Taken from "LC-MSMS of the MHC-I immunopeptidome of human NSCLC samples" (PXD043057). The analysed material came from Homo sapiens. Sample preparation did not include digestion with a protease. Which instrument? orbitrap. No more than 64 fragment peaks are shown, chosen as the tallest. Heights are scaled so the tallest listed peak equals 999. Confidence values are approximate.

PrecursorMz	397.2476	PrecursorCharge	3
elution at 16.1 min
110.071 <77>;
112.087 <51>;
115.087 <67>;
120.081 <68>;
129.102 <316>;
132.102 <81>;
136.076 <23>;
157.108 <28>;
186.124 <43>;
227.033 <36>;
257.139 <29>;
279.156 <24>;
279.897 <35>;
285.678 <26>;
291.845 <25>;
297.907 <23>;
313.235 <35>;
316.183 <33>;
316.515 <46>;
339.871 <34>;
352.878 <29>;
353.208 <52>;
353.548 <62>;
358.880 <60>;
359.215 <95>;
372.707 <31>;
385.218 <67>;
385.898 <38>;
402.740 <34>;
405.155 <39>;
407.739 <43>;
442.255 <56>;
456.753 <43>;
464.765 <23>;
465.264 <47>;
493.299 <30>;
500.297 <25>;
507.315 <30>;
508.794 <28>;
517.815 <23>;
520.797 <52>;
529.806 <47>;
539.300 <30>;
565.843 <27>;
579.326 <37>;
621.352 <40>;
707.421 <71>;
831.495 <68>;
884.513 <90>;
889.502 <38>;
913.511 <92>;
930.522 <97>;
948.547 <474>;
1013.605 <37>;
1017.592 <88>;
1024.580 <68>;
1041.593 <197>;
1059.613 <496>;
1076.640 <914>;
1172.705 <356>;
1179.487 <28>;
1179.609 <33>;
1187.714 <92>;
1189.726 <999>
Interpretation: RRKEFRGKL, probability 90%
Theoretical neutral mass: 1188.7204 Da | Explained intensity: 25% | Measured neutral mass: 1188.721 Da
Peaks accounted for:
immonium R-NH3 112.087
immonium F 120.081
y(1) 132.102
b(2)^2 157.108
b(4)^2 285.678
b(5)^2 359.215
b(7)-NH3 913.511
b(8)-NH3 1041.593
precursor 1189.726